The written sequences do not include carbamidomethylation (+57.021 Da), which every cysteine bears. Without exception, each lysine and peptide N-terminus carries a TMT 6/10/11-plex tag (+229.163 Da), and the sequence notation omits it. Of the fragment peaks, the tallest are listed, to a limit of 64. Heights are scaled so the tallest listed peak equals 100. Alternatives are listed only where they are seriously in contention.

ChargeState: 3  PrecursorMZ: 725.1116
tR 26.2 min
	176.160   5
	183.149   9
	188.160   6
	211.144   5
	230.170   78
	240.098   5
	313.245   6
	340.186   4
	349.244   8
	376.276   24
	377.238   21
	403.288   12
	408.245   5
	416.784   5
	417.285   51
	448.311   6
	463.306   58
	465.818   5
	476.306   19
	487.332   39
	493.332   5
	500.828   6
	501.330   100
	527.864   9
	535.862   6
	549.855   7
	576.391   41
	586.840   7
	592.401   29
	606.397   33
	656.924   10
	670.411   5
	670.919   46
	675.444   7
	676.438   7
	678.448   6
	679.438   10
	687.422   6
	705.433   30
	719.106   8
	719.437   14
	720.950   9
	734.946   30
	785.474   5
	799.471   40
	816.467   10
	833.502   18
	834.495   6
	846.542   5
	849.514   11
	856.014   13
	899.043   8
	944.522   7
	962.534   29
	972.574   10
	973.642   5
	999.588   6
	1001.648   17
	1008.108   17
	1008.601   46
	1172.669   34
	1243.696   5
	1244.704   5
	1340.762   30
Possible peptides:
1) FVKPAPIEQELSK | 99%
Molecular formula: C93[13C]12H172N19[15N]3O26
Calculated mass: 2172.3127 Da
Share of listed intensity explained: 73%
Precursor neutral mass: 2172.313 Da
Order taken from the database: none
Matched peaks: int. PI-CO at 183.149, int. PI at 211.144, whole tag at 230.170, int. PIE at 340.186, a1+ at 349.244, y1+ at 376.276, b1+ at 377.238, y5-H2O++ at 408.245, b3++ at 417.285, a2+ at 448.311, y2+ at 463.306, b2+ at 476.306, b5++ at 501.330, b6++ at 549.855, y3+ at 576.391, y8++ at 586.840, b7++ at 606.397, b8++ at 670.919, y4-H2O+ at 687.422, y4+ at 705.433, p-H2O+++ at 719.106, p-NH3+++ at 719.437, b9++ at 734.946, b10++ at 799.471, y5-NH3+ at 816.467, y11++ at 849.514, b11++ at 856.014, y12++ at 899.043, y6-H2O+ at 944.522, y6+ at 962.534, b5+ at 1001.648, y8+ at 1172.669, y9+ at 1243.696, y9+ isotope at 1244.704, y10+ at 1340.762

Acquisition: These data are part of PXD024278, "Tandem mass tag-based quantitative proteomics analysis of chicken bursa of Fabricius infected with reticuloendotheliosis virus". The sample is from Gallus gallus. Protein digestion was performed with trypsin. Instrument = Q Exactive Plus; fragmentation = HCD.